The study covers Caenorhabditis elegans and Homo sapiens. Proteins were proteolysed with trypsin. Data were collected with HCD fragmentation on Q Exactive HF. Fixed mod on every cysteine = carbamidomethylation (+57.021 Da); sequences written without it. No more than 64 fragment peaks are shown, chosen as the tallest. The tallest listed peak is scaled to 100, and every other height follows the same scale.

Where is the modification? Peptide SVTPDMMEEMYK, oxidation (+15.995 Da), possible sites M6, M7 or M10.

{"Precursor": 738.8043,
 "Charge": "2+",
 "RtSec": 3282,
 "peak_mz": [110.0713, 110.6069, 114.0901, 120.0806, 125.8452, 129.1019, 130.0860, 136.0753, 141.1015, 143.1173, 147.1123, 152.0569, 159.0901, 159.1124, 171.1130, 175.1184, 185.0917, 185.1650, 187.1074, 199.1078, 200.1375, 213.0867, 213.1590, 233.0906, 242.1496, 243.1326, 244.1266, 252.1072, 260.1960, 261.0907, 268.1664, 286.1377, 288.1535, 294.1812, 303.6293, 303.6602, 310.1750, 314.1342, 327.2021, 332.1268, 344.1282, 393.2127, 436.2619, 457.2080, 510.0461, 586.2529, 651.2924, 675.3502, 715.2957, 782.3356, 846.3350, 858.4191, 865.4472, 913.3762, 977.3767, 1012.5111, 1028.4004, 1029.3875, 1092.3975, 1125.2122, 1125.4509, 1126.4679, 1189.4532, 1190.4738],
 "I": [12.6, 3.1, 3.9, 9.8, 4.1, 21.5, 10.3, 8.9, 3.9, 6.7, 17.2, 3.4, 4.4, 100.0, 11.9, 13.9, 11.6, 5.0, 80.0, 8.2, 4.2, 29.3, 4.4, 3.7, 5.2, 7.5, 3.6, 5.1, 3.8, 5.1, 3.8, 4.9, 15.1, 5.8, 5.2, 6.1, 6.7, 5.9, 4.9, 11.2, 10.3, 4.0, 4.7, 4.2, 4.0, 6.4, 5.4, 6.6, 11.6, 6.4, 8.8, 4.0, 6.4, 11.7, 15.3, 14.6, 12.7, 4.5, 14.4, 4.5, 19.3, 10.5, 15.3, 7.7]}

Ion evidence (y3 at 457.2080, y4 at 586.2529 and y5 at 715.2957) fits M10, not M7. On the basis of y4 at 586.2529, y5 at 715.2957 and y6 at 846.3350, the site that fits is M10, not M6. The residue carrying it is M10: SVTPDMMEEM[Oxidation]YK.

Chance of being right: 99%
Annotated peaks: 147.1123: y1 +K, 310.1750: y2 +Y, 457.2080: y3 +M[Oxidation], 586.2529: y4 +E, 715.2957: y5 +E, 846.3350: y6 +M, 977.3767: y7 +M, 1092.3975: y8 +D, 1189.4532: y9 +P, 187.1074: b2 +SV, 288.1535: b3 +T, 129.1019: y1-H2O, 130.0860: y1-NH3, 393.2127: y3-CH4SO, 651.2924: y5-CH4SO, 782.3356: y6-CH4SO, 913.3762: y7-CH4SO, 1028.4004: y8-CH4SO, 1125.4509: y9-CH4SO, 159.1124: a2, 171.1130: int TP-CO, 185.0917: int PD-CO, 199.1078: int TP, 213.0867: int PD, 261.0907: int ME, 314.1342: int TPD, 344.1282: int PDM, 136.0753: immonium Y